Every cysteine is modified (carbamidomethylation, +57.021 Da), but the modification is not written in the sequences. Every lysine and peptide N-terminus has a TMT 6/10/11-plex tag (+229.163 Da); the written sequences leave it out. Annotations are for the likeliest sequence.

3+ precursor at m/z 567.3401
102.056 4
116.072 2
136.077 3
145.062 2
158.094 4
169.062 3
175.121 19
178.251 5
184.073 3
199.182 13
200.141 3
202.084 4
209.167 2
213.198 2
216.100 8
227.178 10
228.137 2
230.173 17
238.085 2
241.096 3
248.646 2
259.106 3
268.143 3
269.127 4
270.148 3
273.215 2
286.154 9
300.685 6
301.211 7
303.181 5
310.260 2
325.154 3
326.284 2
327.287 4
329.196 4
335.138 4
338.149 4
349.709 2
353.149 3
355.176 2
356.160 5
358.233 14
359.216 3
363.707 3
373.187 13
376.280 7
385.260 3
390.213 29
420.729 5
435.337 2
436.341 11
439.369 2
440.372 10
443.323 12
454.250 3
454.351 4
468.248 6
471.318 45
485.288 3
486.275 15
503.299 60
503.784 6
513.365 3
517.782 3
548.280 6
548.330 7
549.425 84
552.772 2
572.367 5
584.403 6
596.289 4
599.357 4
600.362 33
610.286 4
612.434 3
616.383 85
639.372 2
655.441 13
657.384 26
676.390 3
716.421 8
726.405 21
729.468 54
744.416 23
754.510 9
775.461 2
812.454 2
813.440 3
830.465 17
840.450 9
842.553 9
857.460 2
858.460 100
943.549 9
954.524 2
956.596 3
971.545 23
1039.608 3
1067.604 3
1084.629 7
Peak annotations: 175.12 y1, 303.18 y2, 390.21 y3, 503.30 y4, 616.38 y5, 729.47 y6, 842.55 y7, 956.60 y8, 301.21 b1, 358.23 b2, 471.32 b3, 600.36 b4, 657.38 b5, 744.42 b6, 858.46 b7, 971.55 b8, 1084.63 b9, 158.09 y1-17, 286.15 y2-17, 373.19 y3-17, 485.29 y4-18, 486.28 y4-17, 599.36 y5-17, 639.37 b5-18, 726.41 b6-18, 840.45 b7-18, 954.52 b8-17, 1067.60 b9-17, 273.22 a1, 443.32 a3, 572.37 a4, 716.42 a6, 830.47 a7, 943.55 a8, 145.06 internal-GS, 184.07 internal-SN-18, 199.18 internal-LL-28, 200.14 internal-NL-28, 202.08 internal-SN, 216.10 internal-SQ, 227.18 internal-LL, 228.14 internal-NL, 241.10 internal-GSN-18, 259.11 internal-GSN, 102.06 imm E, 230.17 tag ion
Proposed sequence: AGIEGSNLLILSQR (99%)
Bond coverage: 13 of 13 | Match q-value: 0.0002 | Protein's organism: Desulfitobacterium hafniense | Neutral mass: 1698.998 Da | Order not shown by the fragments: none

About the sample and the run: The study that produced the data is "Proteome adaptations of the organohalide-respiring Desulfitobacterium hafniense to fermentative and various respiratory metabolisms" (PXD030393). Source species: Desulfitobacterium hafniense DCB-2. Recorded for this sample: strain: DCB-2; material: cells; extract: OFF-Gel peptide fraction; fraction: 07. The protease used was trypsin. Instrument: Orbitrap Fusion Lumos; fragmentation: HCD.